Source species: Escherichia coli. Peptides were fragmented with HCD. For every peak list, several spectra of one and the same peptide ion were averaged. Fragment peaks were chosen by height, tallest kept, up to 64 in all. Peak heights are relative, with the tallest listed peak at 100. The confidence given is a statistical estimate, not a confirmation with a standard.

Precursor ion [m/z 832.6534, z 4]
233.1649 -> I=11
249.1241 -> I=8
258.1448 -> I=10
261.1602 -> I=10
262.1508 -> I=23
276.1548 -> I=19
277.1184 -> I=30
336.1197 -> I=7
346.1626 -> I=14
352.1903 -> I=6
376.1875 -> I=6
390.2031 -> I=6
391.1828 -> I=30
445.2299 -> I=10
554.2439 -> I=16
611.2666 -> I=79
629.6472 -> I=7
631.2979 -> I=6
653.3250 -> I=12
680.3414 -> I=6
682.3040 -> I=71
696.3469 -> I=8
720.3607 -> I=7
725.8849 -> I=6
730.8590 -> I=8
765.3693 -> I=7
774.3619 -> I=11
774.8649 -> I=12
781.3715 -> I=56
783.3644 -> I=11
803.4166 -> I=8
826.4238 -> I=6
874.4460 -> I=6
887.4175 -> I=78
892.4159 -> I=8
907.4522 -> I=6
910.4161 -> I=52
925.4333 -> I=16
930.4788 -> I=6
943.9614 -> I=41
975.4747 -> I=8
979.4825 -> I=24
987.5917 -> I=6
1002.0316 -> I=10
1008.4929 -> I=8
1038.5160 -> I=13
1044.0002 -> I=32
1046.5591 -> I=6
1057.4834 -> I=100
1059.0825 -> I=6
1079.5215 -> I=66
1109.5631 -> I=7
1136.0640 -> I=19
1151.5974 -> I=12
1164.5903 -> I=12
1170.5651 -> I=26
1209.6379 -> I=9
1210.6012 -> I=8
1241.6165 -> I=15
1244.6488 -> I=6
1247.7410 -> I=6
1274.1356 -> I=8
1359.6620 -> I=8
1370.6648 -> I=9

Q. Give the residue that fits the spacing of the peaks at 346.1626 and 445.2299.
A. Delta = 99.0673; match: valine (V) (residue mass 99.0684).

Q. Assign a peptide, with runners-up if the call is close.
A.
* AHHVGEWASLRN(deam)TSPEIAEAIFEVAGYDEK (confidence 99%)

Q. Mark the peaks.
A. 233.1649: internal-IF-CO | 249.1241: internal-FE-CO | 258.1448: y2-H2O | 261.1602: internal-IF | 276.1548: y2 | 277.1184: internal-FE | 336.1197: internal-GYD | 346.1626: b3 | 376.1875: internal-FEV | 390.2031: internal-IFE | 391.1828: y3 | 445.2299: b4 | 554.2439: y4 | 611.2666: y5 | 629.6472: b17(3+) | 631.2979: b6 | 653.3250: b18(3+) | 680.3414: b12(2+) | 682.3040: y6 | 696.3469: b19(3+) | 730.8590: b13(2+) | 765.3693: b14-H2O(2+) | 774.3619: b14(2+) | 774.8649: b14(2+) M+1 | 781.3715: y7 | 887.4175: b16(2+) | 892.4159: y8-H2O | 910.4161: y8 | 943.9614: b17(2+) | 979.4825: b18(2+) | 1044.0002: b19(2+) | 1057.4834: y9 | 1079.5215: b20(2+) | 1136.0640: b21(2+) | 1170.5651: y10 | 1241.6165: y11 | 1244.6488: b11 | 1274.1356: b23(2+) | 1359.6620: b12 | 1370.6648: y12

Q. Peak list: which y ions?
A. y2, y3, y4, y5, y6, y7, y8, y9, y10, y11 and y12.

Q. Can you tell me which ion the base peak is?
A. It is y9 at m/z 1057.4834: the last 9 residues (FEVAGYDEK), charge 1+.

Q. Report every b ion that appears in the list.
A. b3, b4, b6, b11, b12, b13, b14, b16, b17, b18, b19, b20, b21 and b23.

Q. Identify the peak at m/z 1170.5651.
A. The ion at m/z 1170.5651 is y10, corresponding to the last 10 residues (IFEVAGYDEK), charge 1+.